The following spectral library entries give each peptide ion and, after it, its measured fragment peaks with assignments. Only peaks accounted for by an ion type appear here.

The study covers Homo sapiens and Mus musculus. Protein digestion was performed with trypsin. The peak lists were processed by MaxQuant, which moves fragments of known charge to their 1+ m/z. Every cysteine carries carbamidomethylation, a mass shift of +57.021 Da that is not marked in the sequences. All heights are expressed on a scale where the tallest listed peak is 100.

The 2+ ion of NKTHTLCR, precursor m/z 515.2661
110.072 38.87% H immonium | 112.087 9.11% R-NH3 immonium
175.120 39.21% y1 | 226.119 26.01% b2-NH3
243.146 19.83% b2 | 344.193 14.47% b3
394.200 9.04% y6(2+) | 506.267 17.96% p-H2O(2+)
549.281 23.19% y4 | 686.338 72.71% y5
787.386 100.00% y6 | 838.397 7.18% b7-NH3
915.481 10.96% y7
P(correct): 99%

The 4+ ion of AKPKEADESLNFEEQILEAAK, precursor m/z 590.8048
101.071 16.65% Q immonium | 102.055 37.26% E immonium
120.080 79.44% F immonium | 129.102 100.00% y1-H2O
147.112 15.81% y1 | 200.138 20.32% b2
201.122 11.05% y2-NH3 | 289.185 12.65% y3
418.228 14.16% y4 | 531.315 33.03% y5
772.453 13.50% y7 | 901.488 21.18% y8
1069.544 9.16% b10 | 1165.571 10.76% b11-H2O
1302.660 11.85% a12 | 1330.646 22.95% b12
1459.692 12.46% b13 | 1716.801 11.09% b15
P(correct): 99%

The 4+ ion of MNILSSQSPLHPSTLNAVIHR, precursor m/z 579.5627
101.071 18.05% Q immonium | 104.053 44.34% M immonium
110.071 12.96% H immonium | 173.127 12.16% LS-CO internal
175.118 17.20% y1 | 185.164 27.00% VI-CO internal
187.143 15.50% TL-CO internal | 199.179 30.76% IL-CO internal
200.138 23.80% NI-CO internal | 201.123 12.57% LS internal
213.159 14.18% VI internal | 215.138 12.99% TL internal
216.097 8.50% SQ internal | 227.174 13.42% IL internal
228.133 16.67% NI internal | 229.063 11.13% b2-NH3
246.089 78.66% b2 | 359.172 28.83% b3
425.259 27.15% y3 | 524.329 12.37% y4
554.319 10.87% y10(2+) | 595.367 12.54% y5
709.398 25.34% y6 | 878.975 15.77% y16(2+)
1107.622 35.28% y10 | 1244.681 13.73% y11
1454.816 51.76% y13 | 1541.847 63.96% y14
1652.883 32.64% y15-NH3 | 1669.885 16.69% y15
1825.949 9.42% y17-H2O | 1843.964 100.00% y17
1957.042 28.96% y18
P(correct): 99%

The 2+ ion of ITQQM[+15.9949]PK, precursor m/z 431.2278
101.072 12.68% Q immonium | 129.103 100.00% y1-H2O
130.087 12.09% y1-NH3 | 147.113 17.40% y1
187.145 27.20% a2 | 215.139 14.25% b2
244.166 13.21% y2 | 391.201 4.73% y3
519.261 10.03% y4 | 647.323 26.29% y5
684.367 19.02% y6-CH4SO | 748.366 66.99% y6
P(correct): 99%

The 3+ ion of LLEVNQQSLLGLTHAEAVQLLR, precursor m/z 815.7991
101.070 21.69% Q immonium | 175.118 13.10% y1
199.179 81.49% a2 | 201.086 9.82% AE internal
201.123 11.05% SL internal | 227.174 69.09% b2
243.132 11.59% LE internal | 288.200 11.76% y2
356.216 51.27% b3 | 569.317 9.42% y10(2+)
828.479 9.53% y7 | 874.994 23.06% y16(2+)
939.027 9.63% y17(2+) | 996.042 81.25% y18(2+)
1008.533 12.37% b9-NH3 | 1307.724 47.85% y12
1620.926 72.36% y15 | 2090.141 99.32% y19
2219.185 100.00% y20
P(correct): 99%